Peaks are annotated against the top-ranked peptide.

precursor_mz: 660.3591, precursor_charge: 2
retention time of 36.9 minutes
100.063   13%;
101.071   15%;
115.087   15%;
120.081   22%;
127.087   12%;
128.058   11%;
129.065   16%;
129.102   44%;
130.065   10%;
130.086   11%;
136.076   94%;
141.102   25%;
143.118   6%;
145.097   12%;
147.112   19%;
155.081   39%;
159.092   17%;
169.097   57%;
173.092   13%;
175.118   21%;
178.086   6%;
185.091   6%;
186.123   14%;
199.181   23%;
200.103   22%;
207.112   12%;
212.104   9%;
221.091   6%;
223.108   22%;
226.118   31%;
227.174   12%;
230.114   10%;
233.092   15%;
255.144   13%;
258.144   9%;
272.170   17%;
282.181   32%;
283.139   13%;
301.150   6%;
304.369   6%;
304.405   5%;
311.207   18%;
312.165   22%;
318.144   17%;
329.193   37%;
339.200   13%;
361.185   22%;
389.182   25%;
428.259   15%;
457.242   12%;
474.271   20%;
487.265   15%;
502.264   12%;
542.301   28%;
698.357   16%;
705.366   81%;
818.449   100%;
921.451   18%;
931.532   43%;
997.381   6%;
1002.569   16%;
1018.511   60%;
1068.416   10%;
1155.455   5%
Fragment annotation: 175.12 = y1, 329.19 = y3, 428.26 = y4, 542.30 = y5, 705.37 = y6, 818.45 = y7, 931.53 = y8, 1002.57 = y9, 221.09 = b2, 318.14 = b3, 389.18 = b4, 502.26 = b5, 312.17 = y3-NH3, 361.19 = a4, 474.27 = a5, 226.12 = int(GPA), 282.18 = int(PAI), 339.20 = int(GPAI), 136.08 = imm. Y
Candidate peptides: {"YGPAIIYNVPGR": "99%"}
Theoretical neutral mass: 1318.7034 Da | Error: +0.2 ppm | Backbone bonds with an ion: 9 of 11 | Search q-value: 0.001 | Source protein: 4-hydroxy-tetrahydrodipicolinate synthase (PCOR1329_LOCUS44840, A0ABN9U3T9) | Residues: 29-40 | Residues the ladder does not order: Y1-G2, P10-G11

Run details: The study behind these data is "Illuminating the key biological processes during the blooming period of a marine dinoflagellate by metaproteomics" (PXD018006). Taxonomy: Prorocentrum donghaiense. The sample: material: cells (field phytoplankton); setting: coastal sea, dinoflagellate bloom area; extract: tryptic peptides, high-pH reversed-phase fraction. Proteins were digested with trypsin. The instrument in this experiment was Q Exactive HF; ions were fragmented by HCD.